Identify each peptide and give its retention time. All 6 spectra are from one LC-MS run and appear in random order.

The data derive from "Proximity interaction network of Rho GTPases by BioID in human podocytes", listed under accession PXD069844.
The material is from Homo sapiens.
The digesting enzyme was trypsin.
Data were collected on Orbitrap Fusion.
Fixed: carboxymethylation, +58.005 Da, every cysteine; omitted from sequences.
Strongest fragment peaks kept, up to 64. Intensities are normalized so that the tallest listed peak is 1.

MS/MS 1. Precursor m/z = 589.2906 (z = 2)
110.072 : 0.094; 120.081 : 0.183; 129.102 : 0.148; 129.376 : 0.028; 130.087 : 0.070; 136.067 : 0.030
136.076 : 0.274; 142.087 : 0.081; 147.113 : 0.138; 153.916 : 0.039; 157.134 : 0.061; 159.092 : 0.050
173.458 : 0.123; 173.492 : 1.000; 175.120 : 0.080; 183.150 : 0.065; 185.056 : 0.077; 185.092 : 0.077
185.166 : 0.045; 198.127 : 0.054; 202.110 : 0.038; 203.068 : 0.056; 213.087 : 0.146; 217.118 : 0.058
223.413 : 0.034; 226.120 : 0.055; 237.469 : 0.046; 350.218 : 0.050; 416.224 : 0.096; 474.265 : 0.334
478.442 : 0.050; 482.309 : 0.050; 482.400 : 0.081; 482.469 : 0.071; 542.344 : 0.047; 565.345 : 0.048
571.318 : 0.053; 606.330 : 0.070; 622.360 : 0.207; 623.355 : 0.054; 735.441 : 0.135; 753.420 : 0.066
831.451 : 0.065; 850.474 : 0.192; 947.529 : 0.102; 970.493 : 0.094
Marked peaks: 147.113 y(1) +K, 565.345 y(5), 622.360 y(6) +G, 735.441 y(7) +L, 850.474 y(8) +D, 947.529 y(9) +P, 474.265 y(9) 2+, 129.102 y(1)-H2O, 130.087 y(1)-NH3, 203.068 a(2), 120.081 Imm-F
Assignment: DDPDLGSAFLK, very strong
RT: 104.8 min

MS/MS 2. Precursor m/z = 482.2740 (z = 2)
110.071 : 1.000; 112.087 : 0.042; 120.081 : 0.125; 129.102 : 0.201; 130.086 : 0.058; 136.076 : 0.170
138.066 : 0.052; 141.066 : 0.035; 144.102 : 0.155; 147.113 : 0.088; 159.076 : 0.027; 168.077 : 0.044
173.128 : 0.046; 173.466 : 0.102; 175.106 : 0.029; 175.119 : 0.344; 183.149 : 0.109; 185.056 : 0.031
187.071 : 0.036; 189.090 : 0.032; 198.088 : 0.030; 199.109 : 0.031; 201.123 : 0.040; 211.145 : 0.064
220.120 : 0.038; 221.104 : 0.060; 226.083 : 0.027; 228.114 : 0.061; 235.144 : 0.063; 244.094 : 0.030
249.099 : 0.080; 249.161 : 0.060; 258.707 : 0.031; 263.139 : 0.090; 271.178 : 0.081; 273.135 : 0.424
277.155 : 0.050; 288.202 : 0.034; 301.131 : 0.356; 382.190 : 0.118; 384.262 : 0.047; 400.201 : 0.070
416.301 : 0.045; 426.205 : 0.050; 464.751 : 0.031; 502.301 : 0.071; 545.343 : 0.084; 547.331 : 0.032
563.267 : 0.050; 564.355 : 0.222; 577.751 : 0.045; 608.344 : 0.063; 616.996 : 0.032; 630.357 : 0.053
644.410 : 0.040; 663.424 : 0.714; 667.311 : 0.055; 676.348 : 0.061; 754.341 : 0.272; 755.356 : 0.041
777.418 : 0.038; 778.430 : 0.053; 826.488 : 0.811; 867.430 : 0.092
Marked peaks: 175.119 y(1) +R, 288.202 y(2) +I, 564.355 y(4) +YI, 663.424 y(5) +V, 826.488 y(6) +Y, 301.131 b(2) +HY, 400.201 b(3) +V, 563.267 b(4) +Y, 676.348 b(5) +I, 271.178 y(2)-NH3, 384.262 y(3)-NH3, 547.331 y(4)-NH3, 382.190 b(3)-H2O, 273.135 a(2), 235.144 internal-YV-CO, 249.161 internal-YI-CO, 263.139 internal-YV, 277.155 internal-YI, 426.205 internal-YVY, 110.071 Imm-H, 112.087 Imm-R-NH3, 136.076 Imm-Y
Assignment: HYVYIIR, very strong
RT: 60.7 min

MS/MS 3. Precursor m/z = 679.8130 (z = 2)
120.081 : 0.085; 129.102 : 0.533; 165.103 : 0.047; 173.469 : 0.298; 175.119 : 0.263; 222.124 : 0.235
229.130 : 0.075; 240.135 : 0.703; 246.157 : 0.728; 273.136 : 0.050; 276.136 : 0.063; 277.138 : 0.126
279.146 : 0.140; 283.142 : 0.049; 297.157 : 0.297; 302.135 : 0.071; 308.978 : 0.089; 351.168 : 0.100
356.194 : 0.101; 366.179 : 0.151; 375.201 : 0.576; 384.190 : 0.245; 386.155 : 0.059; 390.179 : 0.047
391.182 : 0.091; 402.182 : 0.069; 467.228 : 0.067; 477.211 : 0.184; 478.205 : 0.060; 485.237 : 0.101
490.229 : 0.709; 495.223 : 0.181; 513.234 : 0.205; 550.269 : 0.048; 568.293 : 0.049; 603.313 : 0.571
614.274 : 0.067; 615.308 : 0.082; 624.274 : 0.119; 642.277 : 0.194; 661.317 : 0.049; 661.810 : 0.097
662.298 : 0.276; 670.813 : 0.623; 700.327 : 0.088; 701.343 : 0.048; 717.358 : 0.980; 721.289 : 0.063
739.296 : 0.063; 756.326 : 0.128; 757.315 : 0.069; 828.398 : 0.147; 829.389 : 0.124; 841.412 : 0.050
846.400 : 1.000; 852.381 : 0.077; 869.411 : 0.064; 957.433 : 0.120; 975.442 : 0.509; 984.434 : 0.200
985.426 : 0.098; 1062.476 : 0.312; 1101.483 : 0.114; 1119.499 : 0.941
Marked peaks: 175.119 y(1) +R, 246.157 y(2) +A, 375.201 y(3) +E, 490.229 y(4) +D, 603.313 y(5) +L, 717.358 y(6) +N, 846.400 y(7) +E, 975.442 y(8) +E, 1062.476 y(9) +S, 1119.499 y(10) +G, 240.135 b(2) +[Gln->pyro-Glu]-QK, 297.157 b(3) +G, 384.190 b(4) +S, 513.234 b(5) +E, 642.277 b(6) +E, 756.326 b(7) +N, 869.411 b(8) +L, 984.434 b(9) +D, 229.130 y(2)-NH3, 700.327 y(6)-NH3, 957.433 y(8)-H2O, 1101.483 y(10)-H2O, 222.124 b(2)-H2O, 279.146 b(3)-H2O, 366.179 b(4)-H2O, 495.223 b(5)-H2O, 739.296 b(7)-NH3, 852.381 b(8)-NH3, 356.194 a(4), 485.237 a(5), 841.412 a(8), 670.813 prec-H2O 2+
Assignment: [Gln->pyro-Glu]-QKGSEENLDEAR, very strong
RT: 44.1 min

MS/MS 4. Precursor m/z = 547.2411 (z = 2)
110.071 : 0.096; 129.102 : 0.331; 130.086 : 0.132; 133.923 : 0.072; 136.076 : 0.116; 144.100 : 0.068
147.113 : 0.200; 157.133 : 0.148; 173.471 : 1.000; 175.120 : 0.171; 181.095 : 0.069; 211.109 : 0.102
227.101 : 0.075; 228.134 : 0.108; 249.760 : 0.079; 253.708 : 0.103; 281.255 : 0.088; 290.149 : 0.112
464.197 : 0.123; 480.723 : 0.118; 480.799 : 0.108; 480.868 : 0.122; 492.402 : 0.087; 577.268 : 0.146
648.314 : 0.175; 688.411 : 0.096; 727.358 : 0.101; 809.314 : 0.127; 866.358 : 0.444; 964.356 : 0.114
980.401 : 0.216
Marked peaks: 175.120 y(1) +R, 464.197 y(3) +QC, 577.268 y(4) +I, 648.314 y(5) +A, 809.314 y(6) +C, 866.358 y(7) +G, 980.401 y(8) +N, 228.134 b(2) +IN, 211.109 b(2)-NH3
Assignment: INGCAIQCR, very strong
RT: 55.3 min

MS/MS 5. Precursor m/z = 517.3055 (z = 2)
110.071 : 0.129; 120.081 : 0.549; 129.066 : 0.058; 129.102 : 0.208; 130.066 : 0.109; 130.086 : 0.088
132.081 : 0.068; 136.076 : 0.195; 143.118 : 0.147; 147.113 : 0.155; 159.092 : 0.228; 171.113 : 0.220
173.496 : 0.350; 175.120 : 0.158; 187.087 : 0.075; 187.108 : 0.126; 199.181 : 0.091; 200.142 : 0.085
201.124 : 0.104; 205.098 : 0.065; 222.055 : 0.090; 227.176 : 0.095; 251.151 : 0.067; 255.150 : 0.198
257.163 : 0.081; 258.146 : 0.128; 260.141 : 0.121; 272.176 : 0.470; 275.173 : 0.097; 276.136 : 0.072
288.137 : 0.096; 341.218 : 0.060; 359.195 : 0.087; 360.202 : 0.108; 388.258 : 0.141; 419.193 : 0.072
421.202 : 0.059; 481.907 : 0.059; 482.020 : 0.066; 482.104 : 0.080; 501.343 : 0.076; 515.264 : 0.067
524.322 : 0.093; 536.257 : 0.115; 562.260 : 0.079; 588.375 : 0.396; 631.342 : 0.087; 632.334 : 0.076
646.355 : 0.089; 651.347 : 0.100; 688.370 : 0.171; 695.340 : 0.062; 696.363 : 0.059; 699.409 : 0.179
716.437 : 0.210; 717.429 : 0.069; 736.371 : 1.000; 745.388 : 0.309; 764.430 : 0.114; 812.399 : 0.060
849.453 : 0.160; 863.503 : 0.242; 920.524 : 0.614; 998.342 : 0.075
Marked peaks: 147.113 y(1) +K, 275.173 y(2) +Q, 388.258 y(3) +I, 501.343 y(4) +L, 588.375 y(5) +S, 716.437 y(6) +Q, 863.503 y(7) +F, 920.524 y(8) +G, 171.113 b(2) +IG, 646.355 b(6), 129.102 y(1)-H2O, 130.086 y(1)-NH3, 257.163 y(2)-H2O, 258.146 y(2)-NH3, 699.409 y(6)-NH3, 515.264 b(5)-H2O, 143.118 a(2), 120.081 Imm-F
Assignment: IGFQSLIQK, very strong
RT: 93.3 min

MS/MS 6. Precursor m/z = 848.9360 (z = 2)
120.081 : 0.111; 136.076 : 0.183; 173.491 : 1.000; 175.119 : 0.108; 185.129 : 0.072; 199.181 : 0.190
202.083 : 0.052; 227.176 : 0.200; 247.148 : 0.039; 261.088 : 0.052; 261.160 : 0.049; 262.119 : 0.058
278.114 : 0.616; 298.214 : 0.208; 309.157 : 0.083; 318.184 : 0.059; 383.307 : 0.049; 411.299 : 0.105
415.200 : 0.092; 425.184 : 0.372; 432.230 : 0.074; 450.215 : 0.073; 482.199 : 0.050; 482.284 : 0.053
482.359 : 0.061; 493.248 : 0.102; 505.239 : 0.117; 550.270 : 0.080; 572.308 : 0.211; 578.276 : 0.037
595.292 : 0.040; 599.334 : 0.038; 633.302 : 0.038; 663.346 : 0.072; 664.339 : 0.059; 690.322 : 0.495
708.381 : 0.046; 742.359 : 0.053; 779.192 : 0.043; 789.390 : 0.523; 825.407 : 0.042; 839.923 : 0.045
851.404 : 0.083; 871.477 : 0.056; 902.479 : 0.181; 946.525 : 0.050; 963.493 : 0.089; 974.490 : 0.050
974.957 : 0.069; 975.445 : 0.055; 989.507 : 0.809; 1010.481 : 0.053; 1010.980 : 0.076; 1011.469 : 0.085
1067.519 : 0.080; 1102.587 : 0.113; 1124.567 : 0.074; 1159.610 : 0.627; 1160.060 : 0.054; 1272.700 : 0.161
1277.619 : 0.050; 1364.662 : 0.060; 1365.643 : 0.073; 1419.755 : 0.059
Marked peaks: 175.119 y(1) +R, 505.239 y(4) +SNE, 633.302 y(5) +Q, 690.322 y(6) +G, 789.390 y(7) +V, 902.479 y(8) +I, 989.507 y(9) +S, 1102.587 y(10) +I, 1159.610 y(11) +G, 1272.700 y(12) +L, 1419.755 y(13) +F, 278.114 b(2) +YN, 425.184 b(3) +F, 595.292 b(5) +LG, 708.381 b(6) +I, 261.088 b(2)-NH3, 839.923 prec-H2O 2+, 202.083 internal-SN, 261.160 internal-FL, 262.119 internal-NF, 318.184 internal-FLG, 432.230 internal-NFLG, 120.081 Imm-F, 136.076 Imm-Y
Assignment: YNFLGISIVGQSNER, very strong
Probably co-isolated: LIALLANGEFHSGEQLGETLGMSR, charge 3, m/z 848.44; its peaks: 227.176 b(2), 298.214 b(3), 411.299 b(4), 450.215 y(4), 963.493 y(9), 1277.619 y(12), 1364.662 y(13)
RT: 123.5 min